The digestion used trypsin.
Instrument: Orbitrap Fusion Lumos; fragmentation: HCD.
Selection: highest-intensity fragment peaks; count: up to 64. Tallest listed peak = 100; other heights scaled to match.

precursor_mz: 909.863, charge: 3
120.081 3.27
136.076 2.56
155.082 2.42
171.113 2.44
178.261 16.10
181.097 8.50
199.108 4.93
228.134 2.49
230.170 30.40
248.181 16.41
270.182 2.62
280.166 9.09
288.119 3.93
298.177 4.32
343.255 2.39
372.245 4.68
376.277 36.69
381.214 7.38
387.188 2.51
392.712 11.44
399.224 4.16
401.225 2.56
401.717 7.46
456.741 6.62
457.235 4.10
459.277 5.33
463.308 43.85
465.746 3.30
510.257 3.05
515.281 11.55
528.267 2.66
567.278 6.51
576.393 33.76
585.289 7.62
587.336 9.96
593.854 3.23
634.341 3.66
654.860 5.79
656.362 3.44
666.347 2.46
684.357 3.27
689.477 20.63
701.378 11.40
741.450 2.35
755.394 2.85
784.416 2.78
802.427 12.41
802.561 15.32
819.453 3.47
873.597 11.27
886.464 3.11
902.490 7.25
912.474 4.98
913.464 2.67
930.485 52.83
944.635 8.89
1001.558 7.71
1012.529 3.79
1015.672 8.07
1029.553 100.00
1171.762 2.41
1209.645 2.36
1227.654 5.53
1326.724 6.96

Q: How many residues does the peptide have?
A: It has 23 residues.

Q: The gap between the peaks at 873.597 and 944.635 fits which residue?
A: They sit 71.038 apart, and that matches alanine (A) (residue mass 71.037).

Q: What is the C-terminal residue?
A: Residue: lysine (K).

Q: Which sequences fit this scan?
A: (tmt)-AASQNTQVPTVTEGVAAALLLSK(tmt) - 0.99

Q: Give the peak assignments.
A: 1029.553 -> b8+, 930.485 -> b7+, 463.308 -> y2+, 376.277 -> y1+, 576.393 -> y3+, 230.170 -> cleaved tag, 689.477 -> y4+, 802.561 -> y5+, 802.427 -> b6+, 701.378 -> b5+, 873.597 -> y6+, 587.336 -> b4+, 280.166 -> internal VPT-H2O, 944.635 -> y7+, 181.097 -> internal PT-H2O, 1015.672 -> y8+, 1001.558 -> a8+, 585.289 -> internal PTVTEG, 902.490 -> a7+, 1326.724 -> b11+, 1227.654 -> b10+, 459.277 -> b3+, 912.474 -> b7-H2O+, 199.108 -> internal PT, 372.245 -> b2+, 298.177 -> internal VPT, 399.224 -> internal PTVT, 288.119 -> internal TEG, 1012.529 -> b8-NH3+, 684.357 -> b5-NH3+, 784.416 -> b6-H2O+, 913.464 -> b7-NH3+, 528.267 -> internal PTVTE, 387.188 -> internal VTEG, 228.134 -> internal QV, 171.113 -> internal VA, 1171.762 -> y10+, 1209.645 -> b10-H2O+